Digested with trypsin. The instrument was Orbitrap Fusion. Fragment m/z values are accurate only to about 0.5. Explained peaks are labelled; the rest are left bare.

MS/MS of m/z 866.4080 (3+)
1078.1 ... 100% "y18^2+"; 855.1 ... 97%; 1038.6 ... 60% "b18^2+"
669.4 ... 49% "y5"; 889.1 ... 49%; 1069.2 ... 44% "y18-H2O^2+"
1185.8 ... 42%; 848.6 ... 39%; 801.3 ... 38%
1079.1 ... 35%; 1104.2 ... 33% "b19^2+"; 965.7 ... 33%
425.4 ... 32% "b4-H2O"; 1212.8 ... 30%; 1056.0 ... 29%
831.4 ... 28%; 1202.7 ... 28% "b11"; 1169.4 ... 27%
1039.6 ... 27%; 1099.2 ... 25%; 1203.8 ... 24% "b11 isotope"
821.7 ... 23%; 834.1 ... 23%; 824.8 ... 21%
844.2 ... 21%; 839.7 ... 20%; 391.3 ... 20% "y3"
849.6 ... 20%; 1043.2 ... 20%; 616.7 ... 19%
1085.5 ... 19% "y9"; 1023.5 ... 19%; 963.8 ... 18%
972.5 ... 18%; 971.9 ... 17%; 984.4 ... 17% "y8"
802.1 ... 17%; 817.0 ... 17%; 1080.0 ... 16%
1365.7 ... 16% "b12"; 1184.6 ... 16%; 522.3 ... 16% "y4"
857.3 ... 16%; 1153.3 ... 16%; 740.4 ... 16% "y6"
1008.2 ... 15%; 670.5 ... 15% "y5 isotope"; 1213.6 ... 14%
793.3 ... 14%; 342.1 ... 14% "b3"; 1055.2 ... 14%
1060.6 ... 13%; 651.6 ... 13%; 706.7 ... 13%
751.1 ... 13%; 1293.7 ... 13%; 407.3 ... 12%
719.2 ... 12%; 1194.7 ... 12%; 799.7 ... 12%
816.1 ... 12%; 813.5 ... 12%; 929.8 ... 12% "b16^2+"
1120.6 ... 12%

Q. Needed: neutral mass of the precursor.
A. The m/z less the proton mass (1.00728), all multiplied by 3, is 2596.202 Da.

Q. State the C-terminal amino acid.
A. R, arginine.

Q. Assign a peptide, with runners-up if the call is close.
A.
#1 EVLTPVSESLFYFTEDAFMESR [99%]

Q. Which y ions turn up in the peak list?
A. y3, y4, y5, y6, y8, y9 and y18.

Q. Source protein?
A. Anaerobic sulfite reductase subunit A (B2M23_17880, A0AAC9W4G6), residues 64 to 85; the same sequence is also encoded elsewhere (other genes: 1).

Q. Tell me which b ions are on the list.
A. b3, b11, b12, b16, b18 and b19.

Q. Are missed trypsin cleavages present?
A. Missed cleavages: none.